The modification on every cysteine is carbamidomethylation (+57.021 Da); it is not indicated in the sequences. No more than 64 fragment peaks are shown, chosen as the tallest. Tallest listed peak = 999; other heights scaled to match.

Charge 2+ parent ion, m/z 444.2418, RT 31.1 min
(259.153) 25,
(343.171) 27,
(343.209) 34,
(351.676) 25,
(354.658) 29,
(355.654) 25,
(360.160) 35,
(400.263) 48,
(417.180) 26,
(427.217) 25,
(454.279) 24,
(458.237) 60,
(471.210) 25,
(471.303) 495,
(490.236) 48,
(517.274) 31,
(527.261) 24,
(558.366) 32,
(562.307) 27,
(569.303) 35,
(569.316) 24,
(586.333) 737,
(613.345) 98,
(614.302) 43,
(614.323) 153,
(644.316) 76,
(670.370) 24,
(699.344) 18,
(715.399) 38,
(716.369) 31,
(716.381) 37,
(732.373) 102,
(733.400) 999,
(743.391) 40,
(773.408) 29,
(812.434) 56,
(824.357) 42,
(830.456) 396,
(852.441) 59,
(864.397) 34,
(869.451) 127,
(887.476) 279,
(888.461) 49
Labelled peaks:
400.263: y3+ +RPK
471.303: y4+ +A
586.333: y5+ +D
733.400: y6+ +F
830.456: y7+ +P
417.180: b4+
644.316: b6+ +AR
454.279: y4-NH3+
569.303: y5-NH3+
715.399: y6-H2O+
716.369: y6-NH3+
812.434: y7-H2O+
887.476: precursor+
343.171: internal DAR
Possible peptides:
1. GPFDARPK (prob. 0.99)
Modifications: none
Molecular formula: C40H62N12O11
Calculated mass: 886.4661 Da
Share of listed intensity explained: 71%
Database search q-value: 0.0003
Neutral mass: 886.469 Da

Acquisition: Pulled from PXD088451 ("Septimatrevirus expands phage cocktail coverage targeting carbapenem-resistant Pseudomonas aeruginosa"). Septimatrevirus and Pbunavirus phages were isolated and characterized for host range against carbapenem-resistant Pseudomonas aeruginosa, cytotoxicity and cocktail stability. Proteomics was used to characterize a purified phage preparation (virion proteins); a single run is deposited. enzyme=trypsin. Run on timsTOF HT.